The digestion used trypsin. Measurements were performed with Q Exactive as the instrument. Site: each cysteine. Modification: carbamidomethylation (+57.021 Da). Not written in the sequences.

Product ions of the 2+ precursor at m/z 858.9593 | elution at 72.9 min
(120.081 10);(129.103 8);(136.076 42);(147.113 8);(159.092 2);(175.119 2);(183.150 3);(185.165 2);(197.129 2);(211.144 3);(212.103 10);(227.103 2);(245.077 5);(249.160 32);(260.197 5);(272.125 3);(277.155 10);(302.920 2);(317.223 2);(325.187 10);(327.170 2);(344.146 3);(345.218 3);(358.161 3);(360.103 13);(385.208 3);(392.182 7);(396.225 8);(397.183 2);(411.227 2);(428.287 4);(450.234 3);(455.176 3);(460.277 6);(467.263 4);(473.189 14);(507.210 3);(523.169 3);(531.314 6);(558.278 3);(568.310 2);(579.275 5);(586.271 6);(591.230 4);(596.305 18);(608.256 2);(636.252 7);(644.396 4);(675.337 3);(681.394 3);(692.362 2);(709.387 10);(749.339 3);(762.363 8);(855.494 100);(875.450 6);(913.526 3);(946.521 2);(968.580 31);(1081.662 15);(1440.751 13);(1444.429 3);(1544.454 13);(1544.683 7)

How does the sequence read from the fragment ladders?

For precursor m/z 858.9593 and charge 2+: neutral mass 1715.904 Da.

y series, C-terminal end first, starting from the mass of water plus a proton (19.018):
y1 147.113: +128.095 = K
y2 260.197: +113.084 = L/I
y4 460.277: +200.080 = a gap (could be A + E, in either order)
y5 531.314: +71.037 = A
y6 644.396: +113.082 = L/I
y8 855.494: +211.098 = a gap (could be N + P, in either order)
y9 968.580: +113.086 = L/I
y10 1081.662: +113.082 = L/I
y? 1440.751: +359.089 = an unassigned stretch
Taking the last y ion from MH+ leaves 276.16 = a gap (could be L/I + Y, in either order)

Starting from a proton (1.007), the b series reads from the N-terminus:
b2 277.155: +276.148 = a gap (could be L/I + Y, in either order)
b3 392.182: +115.027 = D
b4 507.210: +115.028 = D
b5 636.252: +129.042 = E
b6 749.339: +113.087 = L/I

These steps get as far as [276.148]DDELL[211.098]LA[200.080]LK, leaving the gaps open. L = Leu or Ile.

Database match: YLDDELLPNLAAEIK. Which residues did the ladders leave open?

- YL: calculated 276.147, observed 276.148
- PN: calculated 211.096, observed 211.098
- AE: calculated 200.080, observed 200.080
Total: 1715.898 Da calculated, 1715.904 Da from the precursor.

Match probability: 99%
Matched peaks: 855.494 y8; 136.076 immonium Y; 249.160 a2; 968.580 y9; 596.305 int(PNLAAE); 1081.662 y10; 473.189 int(LDDE); 1440.751 y13; 360.103 int(DDE); 212.103 int(PN); 277.155 b2; 325.187 int(LPN); 396.225 int(PNLA); 147.113 y1; 129.103 y1-18; 392.182 b3; 636.252 b5; 460.277 y4; 531.314 y5; 260.197 y2; 245.077 int(DE); 467.263 int(PNLAA); 644.396 y6; 211.144 int(LP); 507.210 b4; 385.208 int(LAAE); 272.125 int(AAE); 749.339 b6; 358.161 int(DEL); 344.146 int(LDD); 183.150 int(LP-28); 608.256 a5